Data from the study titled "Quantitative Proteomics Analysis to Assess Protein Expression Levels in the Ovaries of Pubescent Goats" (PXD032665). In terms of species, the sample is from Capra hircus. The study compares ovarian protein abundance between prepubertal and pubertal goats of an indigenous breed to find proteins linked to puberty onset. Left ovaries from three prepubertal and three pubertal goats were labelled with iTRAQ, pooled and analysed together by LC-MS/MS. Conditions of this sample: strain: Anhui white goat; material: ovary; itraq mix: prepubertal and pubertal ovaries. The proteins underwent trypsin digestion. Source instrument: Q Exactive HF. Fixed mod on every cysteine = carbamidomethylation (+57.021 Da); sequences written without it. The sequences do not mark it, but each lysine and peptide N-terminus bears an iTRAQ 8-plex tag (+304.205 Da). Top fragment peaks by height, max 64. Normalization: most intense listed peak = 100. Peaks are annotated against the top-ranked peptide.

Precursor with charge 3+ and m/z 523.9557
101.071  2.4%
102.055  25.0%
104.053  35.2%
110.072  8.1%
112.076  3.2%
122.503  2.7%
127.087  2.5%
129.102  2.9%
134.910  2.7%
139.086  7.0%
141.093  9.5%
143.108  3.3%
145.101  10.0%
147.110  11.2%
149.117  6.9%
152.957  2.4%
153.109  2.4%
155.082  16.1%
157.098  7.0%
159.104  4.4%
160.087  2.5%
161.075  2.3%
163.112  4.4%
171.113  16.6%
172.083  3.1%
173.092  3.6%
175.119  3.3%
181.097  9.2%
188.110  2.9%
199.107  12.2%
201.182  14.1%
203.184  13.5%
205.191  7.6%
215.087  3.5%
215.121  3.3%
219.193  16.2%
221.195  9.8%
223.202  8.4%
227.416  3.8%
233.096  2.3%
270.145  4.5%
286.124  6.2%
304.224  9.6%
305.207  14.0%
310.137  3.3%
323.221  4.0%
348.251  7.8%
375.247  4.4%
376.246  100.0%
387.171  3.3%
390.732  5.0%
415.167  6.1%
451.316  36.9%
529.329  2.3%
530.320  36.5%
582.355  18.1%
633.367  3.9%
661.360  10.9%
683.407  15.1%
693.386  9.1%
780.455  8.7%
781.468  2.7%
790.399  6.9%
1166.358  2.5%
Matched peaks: 102.055: immonium E, 104.053: immonium M, 127.087: internal PG-CO, 155.082: internal PG, 171.113: internal PT-CO, 181.097: internal PT-H2O, 199.107: internal PT, 233.096: internal TM, 348.251: a1, 376.246: b1, 390.732: y4++, 451.316: y1, 530.320: b3, 582.355: y2, 633.367: a4, 661.360: b4, 683.407: y3, 780.455: y4, 790.399: b5
Candidate: APGMEPTMK - 99%
Modifications: only the fixed ones; Precursor error: -4.0 ppm; Intensity explained: 59%; Bond coverage: 7 of 8; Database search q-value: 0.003; Taxon: Capra hircus; Observed mass: 1568.845 Da; Stretches of unproven order: P2-G3